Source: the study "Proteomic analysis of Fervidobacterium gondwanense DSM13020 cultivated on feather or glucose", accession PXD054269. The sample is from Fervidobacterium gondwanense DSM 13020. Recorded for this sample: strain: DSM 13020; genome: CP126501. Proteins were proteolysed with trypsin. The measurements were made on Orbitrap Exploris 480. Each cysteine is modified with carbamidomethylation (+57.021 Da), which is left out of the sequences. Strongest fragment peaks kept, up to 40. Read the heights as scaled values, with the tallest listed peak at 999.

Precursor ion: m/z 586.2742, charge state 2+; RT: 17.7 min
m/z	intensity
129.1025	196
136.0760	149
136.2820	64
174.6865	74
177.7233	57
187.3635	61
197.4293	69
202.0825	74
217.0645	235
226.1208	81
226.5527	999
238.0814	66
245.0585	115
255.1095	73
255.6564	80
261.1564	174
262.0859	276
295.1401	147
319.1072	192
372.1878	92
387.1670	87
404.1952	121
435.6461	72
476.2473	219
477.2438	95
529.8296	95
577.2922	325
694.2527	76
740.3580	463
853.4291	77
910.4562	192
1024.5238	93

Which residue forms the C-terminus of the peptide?
It is lysine (K).

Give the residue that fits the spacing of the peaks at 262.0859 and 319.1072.
The two peaks differ by 57.0213; this matches glycine (G), residue mass 57.0215.

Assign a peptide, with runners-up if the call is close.
M[+15.9949]NGLYTSQNK (confidence 99%)

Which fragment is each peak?
129.10 = y1-H2O, 136.08 = imm(Y), 245.06 = b2-NH3, 255.11 = b3-CH4SO, 261.16 = y2, 262.09 = b2, 319.11 = b3, 372.19 = y3-NH3, 476.25 = y4, 577.29 = y5, 740.36 = y6, 910.46 = y8

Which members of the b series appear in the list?
b2 and b3.

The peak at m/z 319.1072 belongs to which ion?
m/z 319.1072, ion b3, the first 3 residues (MNG), charge 1+.